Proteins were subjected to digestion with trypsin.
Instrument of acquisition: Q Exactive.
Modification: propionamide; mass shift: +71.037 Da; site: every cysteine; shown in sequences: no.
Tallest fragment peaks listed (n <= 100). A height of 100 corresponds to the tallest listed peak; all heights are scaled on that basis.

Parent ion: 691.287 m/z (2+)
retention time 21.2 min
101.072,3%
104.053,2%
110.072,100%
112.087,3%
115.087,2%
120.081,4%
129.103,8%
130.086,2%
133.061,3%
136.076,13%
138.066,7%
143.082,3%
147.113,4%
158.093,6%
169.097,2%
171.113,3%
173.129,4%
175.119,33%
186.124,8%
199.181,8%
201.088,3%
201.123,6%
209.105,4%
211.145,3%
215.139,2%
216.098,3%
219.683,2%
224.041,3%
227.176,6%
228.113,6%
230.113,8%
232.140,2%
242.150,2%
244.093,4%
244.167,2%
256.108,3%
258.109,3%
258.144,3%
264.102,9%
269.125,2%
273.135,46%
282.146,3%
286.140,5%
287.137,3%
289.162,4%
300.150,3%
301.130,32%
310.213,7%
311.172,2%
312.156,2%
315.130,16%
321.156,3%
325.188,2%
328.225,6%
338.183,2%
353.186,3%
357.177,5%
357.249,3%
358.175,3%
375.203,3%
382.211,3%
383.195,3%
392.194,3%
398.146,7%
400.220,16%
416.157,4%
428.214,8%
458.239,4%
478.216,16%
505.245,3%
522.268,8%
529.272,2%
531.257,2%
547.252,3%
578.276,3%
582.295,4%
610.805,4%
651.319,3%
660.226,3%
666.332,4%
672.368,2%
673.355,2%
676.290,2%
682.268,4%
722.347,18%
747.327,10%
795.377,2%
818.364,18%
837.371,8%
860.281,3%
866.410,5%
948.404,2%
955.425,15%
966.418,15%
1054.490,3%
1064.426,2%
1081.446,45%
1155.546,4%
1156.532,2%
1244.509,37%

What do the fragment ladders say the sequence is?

Neutral mass 1380.559 Da (precursor m/z 691.287, 2+).

From the C-terminus, the y series, with water plus one proton (19.018) as its origin:
y1 175.119: +156.101 = R
y3 375.203: +200.084 = a gap, perhaps A + E
y4 522.268: +147.065 = F
y6 722.347: +200.079 = a gap, perhaps A + E
y7 837.371: +115.024 = D
y8 966.418: +129.047 = E
y9 1081.446: +115.028 = D
y10 1244.509: +163.063 = Y
From the final y ion to the full peptide (MH+): 137.06 = H

b ladder as read from the N-terminus, with a proton (1.007) as the base:
b2 301.130: +300.123 = a gap, perhaps H + Y, or N + W
b3 416.157: +115.027 = D
b5 660.226: +244.069 = a gap, perhaps D + E, or M(+15.99) + P

Putting the steps together: HYDED{200.079}F{200.084}R. This is not a full sequence.

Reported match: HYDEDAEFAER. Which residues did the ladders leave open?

200.079: AE, 200.080 by calculation
200.084: AE, 200.080 by calculation
The peptide's calculated mass is 1380.558 Da.

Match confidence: 99%
Annotation: 175.119 is y1 +R, 375.203 is y3 +AE, 522.268 is y4 +F, 722.347 is y6 +AE, 837.371 is y7 +D, 966.418 is y8 +E, 1081.446 is y9 +D, 1244.509 is y10 +Y, 301.130 is b2 +HY, 416.157 is b3 +D, 660.226 is b5 +ED, 158.093 is y1-NH3, 287.137 is y2-NH3, 358.175 is y3-NH3, 505.245 is y4-NH3, 948.404 is y8-H2O, 1064.426 is y9-NH3, 398.146 is b3-H2O, 273.135 is a2, 201.088 is int(AE), 110.072 is imm. H, 112.087 is imm. R-NH3, 120.081 is imm. F, 136.076 is imm. Y